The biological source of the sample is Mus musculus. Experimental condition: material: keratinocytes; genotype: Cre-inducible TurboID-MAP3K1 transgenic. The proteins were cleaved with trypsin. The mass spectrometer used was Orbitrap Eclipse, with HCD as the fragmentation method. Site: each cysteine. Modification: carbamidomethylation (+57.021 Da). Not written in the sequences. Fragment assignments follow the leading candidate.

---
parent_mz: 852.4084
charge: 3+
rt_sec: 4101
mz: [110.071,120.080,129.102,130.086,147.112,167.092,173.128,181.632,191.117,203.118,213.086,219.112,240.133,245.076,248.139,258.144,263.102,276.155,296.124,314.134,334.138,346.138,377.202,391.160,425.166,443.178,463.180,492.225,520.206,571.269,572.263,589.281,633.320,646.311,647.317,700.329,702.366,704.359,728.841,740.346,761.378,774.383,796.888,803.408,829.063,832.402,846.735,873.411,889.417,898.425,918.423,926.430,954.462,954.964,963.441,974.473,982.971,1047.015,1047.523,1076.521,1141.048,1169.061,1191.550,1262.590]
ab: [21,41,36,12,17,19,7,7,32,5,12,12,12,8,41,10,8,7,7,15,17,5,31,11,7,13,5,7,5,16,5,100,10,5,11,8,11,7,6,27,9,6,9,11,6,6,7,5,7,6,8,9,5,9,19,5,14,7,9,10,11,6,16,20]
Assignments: nothing assigned
Peptide call: unassigned
Observed mass: 2554.203 Da